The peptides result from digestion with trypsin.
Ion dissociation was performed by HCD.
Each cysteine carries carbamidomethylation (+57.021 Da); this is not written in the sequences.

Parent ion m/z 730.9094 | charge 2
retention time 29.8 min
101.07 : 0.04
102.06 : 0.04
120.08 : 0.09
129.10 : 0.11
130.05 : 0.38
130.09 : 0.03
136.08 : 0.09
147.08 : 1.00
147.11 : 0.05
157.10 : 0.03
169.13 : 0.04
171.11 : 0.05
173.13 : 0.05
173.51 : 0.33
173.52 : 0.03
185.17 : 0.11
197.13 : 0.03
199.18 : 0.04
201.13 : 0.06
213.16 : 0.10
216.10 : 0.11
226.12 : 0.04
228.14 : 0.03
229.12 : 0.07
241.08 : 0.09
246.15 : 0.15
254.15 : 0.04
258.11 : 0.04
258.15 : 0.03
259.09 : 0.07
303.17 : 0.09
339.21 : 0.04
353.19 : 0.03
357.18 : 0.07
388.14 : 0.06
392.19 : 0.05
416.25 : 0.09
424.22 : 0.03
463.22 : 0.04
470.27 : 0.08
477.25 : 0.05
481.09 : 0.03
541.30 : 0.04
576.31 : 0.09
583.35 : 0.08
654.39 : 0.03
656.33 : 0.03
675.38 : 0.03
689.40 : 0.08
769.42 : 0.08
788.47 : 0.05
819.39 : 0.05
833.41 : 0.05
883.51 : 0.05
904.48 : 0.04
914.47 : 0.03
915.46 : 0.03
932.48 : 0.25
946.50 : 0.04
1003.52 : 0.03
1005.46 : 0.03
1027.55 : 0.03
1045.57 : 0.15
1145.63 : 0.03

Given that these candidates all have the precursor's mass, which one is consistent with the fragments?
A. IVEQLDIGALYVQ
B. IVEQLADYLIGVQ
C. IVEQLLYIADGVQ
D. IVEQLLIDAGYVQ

The answer is B.

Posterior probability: 99%
Assignments: 101.07 imm Q, 102.06 imm E, 129.10 int(GV-CO), 130.05 y1-NH3+, 136.08 imm Y, 147.08 y1+, 157.10 int(GV), 171.11 int(IG), 185.17 a2+, 213.16 b2+, 228.14 y2-H2O+, 229.12 y2-NH3+, 246.15 y2+, 258.11 int(EQ), 303.17 y3+, 357.18 int(VEQ), 392.19 int(DYL), 416.25 y4+, 463.22 int(LADY), 470.27 b4+, 583.35 b5+, 654.39 b6+, 675.38 y6-NH3+, 769.42 b7+, 904.48 a8+, 914.47 b8-H2O+, 915.46 b8-NH3+, 932.48 b8+, 1027.55 b9-H2O+, 1045.57 b9+